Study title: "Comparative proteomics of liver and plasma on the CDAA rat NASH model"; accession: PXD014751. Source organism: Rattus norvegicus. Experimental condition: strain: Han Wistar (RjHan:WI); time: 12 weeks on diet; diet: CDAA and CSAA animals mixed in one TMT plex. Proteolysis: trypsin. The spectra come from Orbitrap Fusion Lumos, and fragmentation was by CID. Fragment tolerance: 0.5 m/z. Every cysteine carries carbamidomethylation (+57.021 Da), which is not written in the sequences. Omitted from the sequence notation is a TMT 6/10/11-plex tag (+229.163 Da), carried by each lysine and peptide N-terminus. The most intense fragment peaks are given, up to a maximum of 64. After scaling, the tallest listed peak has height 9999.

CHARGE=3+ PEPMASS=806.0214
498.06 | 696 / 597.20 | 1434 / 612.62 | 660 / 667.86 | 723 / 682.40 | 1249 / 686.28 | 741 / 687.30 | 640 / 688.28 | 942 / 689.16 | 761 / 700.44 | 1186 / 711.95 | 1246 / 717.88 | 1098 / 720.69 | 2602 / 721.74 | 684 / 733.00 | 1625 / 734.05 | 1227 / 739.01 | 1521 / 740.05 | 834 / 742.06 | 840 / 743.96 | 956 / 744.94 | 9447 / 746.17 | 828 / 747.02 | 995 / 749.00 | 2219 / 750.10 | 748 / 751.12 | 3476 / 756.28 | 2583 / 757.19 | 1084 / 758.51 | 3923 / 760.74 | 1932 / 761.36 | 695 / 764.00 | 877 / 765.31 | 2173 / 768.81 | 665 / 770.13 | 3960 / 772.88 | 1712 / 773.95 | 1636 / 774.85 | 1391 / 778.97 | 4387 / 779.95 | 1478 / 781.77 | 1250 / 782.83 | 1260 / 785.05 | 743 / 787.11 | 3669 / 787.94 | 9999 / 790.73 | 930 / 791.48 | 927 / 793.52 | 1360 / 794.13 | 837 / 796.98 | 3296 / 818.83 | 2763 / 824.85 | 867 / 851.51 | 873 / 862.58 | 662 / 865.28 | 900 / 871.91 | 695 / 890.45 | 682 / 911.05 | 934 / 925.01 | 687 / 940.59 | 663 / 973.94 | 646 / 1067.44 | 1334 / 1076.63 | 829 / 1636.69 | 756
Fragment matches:
- b11++, 720.69
- b13 +PV, 1636.69
- b13++, 818.83
- b15++ +PD, 925.01
- b18++ +SES, 1076.63
- b5-H2O, 686.28
- b11-H2O++, 711.95
- b18-H2O++, 1067.44
Putative IDs: {"QASTSEESDEM[+15.9949]PVPDSESVF": "tentative"}